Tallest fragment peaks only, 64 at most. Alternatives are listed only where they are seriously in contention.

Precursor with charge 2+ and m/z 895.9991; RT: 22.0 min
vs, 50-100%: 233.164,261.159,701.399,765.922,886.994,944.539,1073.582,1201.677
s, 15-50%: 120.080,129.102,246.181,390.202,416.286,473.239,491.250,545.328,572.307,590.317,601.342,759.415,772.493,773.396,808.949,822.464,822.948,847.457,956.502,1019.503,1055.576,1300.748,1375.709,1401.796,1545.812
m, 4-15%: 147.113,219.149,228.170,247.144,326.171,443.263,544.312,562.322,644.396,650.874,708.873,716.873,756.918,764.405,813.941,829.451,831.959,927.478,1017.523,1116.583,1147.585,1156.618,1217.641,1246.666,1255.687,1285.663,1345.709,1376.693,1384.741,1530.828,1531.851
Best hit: FLETVKEGDKVEGIVK (confidence 0.50); FLETVKEGDKVEGLVK (confidence 0.50)
Neutral mass: 1789.984 Da
Annotated peaks, assuming the first: 1201.677: y11+, 1073.582: y10+, 886.994: p-H2O++, 765.922: y14++, 944.539: y9+, 233.164: a2+, 261.159: b2+, 701.399: y13++, 572.307: b5-H2O+, 246.181: y2+, 416.286: y4+, 491.250: b4+, 473.239: b4-H2O+, 772.493: y7+, 822.948: b15++, 390.202: b3+, 1055.576: y10-H2O+, 1545.812: b14+, 847.457: b7+, 1019.503: b9+, 545.328: y5+, 1300.748: y12+, 120.080: F immonium, 129.102: y1-H2O+, 1375.709: b12+, 822.464: y15++, 1401.796: y13+, 601.342: y11++, 590.317: b5+, 147.113: y1+, 756.918: y14-H2O++, 1530.828: y14+, 650.874: y12++, 1246.666: b11+, 562.322: a5+, 644.396: y6+, 829.451: b7-H2O+, 716.873: b13++, 764.405: b14-H2O++, 228.170: y2-H2O+, 813.941: b15-H2O++

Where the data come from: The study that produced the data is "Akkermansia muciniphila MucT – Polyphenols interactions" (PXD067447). The sample material stems from Akkermansia muciniphila ATCC BAA-835. The sample: strain: MucT (ATCC BAA-835); material: cells; medium: basal medium; treatment: vehicle control; time: 21 h. The protease here was trypsin. Measured on Orbitrap Exploris 480 (HCD).